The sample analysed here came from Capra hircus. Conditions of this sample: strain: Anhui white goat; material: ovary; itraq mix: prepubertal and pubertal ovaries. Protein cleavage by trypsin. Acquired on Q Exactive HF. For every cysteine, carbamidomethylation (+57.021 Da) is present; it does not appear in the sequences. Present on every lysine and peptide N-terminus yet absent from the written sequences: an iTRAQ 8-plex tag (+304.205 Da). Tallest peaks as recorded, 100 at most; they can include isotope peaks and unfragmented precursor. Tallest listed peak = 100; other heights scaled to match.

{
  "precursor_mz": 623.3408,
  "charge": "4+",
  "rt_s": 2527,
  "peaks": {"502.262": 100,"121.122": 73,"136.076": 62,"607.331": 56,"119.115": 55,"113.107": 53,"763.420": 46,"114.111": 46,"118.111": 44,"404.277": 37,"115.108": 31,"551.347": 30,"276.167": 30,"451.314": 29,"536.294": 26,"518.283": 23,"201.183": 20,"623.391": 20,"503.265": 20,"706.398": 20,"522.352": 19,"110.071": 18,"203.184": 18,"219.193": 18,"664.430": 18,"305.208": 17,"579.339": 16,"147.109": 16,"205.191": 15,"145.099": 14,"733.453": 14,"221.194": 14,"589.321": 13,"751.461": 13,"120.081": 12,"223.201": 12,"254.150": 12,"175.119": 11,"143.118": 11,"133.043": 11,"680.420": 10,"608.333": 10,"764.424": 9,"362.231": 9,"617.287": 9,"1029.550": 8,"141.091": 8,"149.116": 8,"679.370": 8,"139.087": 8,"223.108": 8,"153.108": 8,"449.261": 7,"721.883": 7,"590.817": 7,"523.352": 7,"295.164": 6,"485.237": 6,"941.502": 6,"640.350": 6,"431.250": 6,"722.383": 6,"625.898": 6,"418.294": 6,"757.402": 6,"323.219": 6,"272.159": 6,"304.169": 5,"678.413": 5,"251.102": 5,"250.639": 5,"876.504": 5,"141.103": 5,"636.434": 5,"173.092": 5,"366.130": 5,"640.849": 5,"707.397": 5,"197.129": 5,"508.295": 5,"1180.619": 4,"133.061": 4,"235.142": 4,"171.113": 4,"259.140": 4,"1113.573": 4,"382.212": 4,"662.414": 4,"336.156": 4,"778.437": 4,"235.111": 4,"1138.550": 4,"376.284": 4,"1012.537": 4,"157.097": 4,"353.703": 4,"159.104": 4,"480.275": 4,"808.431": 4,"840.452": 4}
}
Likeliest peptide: GSSAVGLTAYVMKDPETR, probability 99%
PTMs: only the fixed ones; Intensity explained: 62%; Cleavages seen: 15 of 17; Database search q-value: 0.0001; Protein match: DNA replication licensing factor MCM4 (MCM4, A0A452F3J6); Location: 525-542; Protein's organism: Capra hircus; Measured neutral mass: 2489.334 Da; Residues the ladder does not order: M12-K13, P15-E16
Matched peaks: 113.11 (tag reporter), 114.11 (tag reporter), 115.11 (tag reporter), 118.11 (tag reporter), 119.12 (tag reporter), 121.12 (tag reporter), 136.08 (immonium Y), 143.12 (internal-AV-CO), 157.10 (internal-VG), 171.11 (internal-AV), 173.09 (internal-TA), 175.12 (y1+), 254.15 (internal-GLT-H2O), 259.14 (y2-NH3+), 272.16 (internal-GLT), 276.17 (y2+), 336.16 (internal-TAY), 362.23 (b1+), 431.25 (b2-H2O+), 449.26 (b2+), 485.24 (y4-NH3+), 502.26 (y4+), 503.27 (y4+ 13C), 508.30 (a3+), 518.28 (b3-H2O+), 536.29 (b3+), 579.34 (a4+), 589.32 (b4-H2O+), 590.82 (y7++), 607.33 (b4+), 608.33 (b4+ 13C), 617.29 (y5+), 640.35 (y8++), 640.85 (y8++ 13C), 679.37 (internal-MKD), 706.40 (b5+), 707.40 (b5+ 13C), 721.88 (y9++), 722.38 (y9++ 13C), 757.40 (y10++), 763.42 (b6+), 764.42 (b6+ 13C), 778.44 (internal-VMKD), 876.50 (b7+), 1012.54 (y16-H2O++), 1180.62 (y7+)